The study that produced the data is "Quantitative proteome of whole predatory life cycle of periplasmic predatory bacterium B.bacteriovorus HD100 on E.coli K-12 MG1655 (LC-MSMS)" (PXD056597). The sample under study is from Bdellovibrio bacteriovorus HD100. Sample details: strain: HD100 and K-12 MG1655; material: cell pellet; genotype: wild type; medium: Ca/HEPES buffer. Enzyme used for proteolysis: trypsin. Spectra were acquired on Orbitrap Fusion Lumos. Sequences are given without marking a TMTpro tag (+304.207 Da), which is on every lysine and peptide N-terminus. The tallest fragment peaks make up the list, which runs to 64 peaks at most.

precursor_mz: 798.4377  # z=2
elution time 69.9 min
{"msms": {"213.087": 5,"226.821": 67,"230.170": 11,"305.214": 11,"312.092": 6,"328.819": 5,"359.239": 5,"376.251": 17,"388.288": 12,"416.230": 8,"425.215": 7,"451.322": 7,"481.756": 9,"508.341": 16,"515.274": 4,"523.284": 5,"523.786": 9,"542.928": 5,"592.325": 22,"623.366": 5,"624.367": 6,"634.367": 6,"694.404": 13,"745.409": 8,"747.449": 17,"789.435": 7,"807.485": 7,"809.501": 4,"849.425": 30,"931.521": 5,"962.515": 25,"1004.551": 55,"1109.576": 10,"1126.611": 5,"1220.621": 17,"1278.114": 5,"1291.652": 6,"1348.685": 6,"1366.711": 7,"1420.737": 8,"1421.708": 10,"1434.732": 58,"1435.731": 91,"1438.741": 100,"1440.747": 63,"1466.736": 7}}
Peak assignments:
- y3, 359.239
- y5, 634.367
- y6, 747.449
- y8, 1004.551
- y10, 1220.621
- b1, 376.251
- b3, 592.325
- b5, 849.425
- b6, 962.515
- b7, 1109.576
- b9-NH3, 1291.652
- parent-H2O++, 789.435
- intact tag, 305.214
Candidate peptides:
- ATDQEIFQAIR 0.99
Modifications: only the fixed ones; Error: -1.9 ppm; Bonds covered: 6 of 10; Species: Bdellovibrio bacteriovorus